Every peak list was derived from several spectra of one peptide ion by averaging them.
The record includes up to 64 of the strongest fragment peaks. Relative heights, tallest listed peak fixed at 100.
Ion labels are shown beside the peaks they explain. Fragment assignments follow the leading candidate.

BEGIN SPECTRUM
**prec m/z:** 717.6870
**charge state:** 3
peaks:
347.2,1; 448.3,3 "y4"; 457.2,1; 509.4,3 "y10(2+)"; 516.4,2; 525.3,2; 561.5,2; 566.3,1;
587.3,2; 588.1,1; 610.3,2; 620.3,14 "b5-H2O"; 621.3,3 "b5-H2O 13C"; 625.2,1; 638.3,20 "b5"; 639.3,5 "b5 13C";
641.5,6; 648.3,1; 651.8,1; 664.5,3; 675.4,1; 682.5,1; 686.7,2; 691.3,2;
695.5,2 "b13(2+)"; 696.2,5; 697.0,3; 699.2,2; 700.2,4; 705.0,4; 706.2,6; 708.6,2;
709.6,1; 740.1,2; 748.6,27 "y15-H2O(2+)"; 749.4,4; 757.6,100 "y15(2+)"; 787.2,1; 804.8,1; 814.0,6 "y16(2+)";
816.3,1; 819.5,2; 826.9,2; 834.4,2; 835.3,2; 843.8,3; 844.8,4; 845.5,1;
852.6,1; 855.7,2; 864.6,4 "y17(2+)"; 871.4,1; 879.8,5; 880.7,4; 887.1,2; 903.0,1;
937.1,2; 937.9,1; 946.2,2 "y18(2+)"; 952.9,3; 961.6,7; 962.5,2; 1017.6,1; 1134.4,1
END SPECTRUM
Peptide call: FLYTIPNGNNPTGNSLTGDR (99%)
Molecular formula: C93H143N27O32 | Matched intensity: 61% | Backbone bonds with an ion: 7 of 19

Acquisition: Source organism: Rattus norvegicus. Method used for fragmentation: CID. MS2 resolution: low (0.5 m/z tolerance).